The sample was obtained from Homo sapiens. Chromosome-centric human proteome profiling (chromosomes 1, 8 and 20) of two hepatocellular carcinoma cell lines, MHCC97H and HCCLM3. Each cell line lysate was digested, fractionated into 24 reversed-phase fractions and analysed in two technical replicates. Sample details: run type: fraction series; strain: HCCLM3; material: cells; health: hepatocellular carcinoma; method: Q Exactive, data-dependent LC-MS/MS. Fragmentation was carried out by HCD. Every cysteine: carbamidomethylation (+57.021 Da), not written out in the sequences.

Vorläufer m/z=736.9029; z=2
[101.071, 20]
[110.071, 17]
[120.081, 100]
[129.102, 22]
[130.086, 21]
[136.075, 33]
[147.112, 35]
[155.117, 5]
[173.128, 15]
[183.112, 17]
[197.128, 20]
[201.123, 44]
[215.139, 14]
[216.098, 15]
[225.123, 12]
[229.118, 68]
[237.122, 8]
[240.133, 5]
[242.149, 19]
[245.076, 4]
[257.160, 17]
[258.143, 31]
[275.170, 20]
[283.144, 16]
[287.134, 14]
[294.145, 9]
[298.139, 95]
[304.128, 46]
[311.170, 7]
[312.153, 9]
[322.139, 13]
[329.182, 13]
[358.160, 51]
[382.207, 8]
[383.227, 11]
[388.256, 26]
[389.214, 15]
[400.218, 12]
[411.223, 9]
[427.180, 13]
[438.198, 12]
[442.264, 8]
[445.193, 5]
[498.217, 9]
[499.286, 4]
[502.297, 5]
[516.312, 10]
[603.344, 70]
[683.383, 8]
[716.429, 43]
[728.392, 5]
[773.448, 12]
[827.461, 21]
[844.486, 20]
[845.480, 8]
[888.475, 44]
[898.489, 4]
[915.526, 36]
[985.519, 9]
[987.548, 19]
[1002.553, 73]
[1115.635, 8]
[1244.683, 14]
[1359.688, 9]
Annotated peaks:
m/z 147.11: y1
m/z 275.17: y2
m/z 388.26: y3
m/z 516.31: y4
m/z 603.34: y5
m/z 716.43: y6
m/z 844.49: y7
m/z 915.53: y8
m/z 1002.55: y9
m/z 1115.64: y10
m/z 358.16: b3
m/z 129.10: y1-H2O
m/z 130.09: y1-NH3
m/z 257.16: y2-H2O
m/z 258.14: y2-NH3
m/z 499.29: y4-NH3
m/z 827.46: y7-NH3
m/z 898.49: y8-NH3
m/z 985.52: y9-NH3
m/z 728.39: parent-NH3^2
m/z 287.13: int(SAQ)
m/z 311.17: int(QLS-H2O)
m/z 329.18: int(QLS)
m/z 400.22: int(LSAQ)
m/z 442.26: int(LSQL)
m/z 101.07: Imm-Q
Proposed peptide: [Acetyl]-IDSLSAQLSQLQK
Est. probability: 99%
Chemical formula: C63H109N17O23; Error: +2.1 ppm; Protein match: Prelamin-A/C (LMNA, P02545); Residues: 299-311; Protein's organism: Homo sapiens; Residues the ladder does not order: I1-S3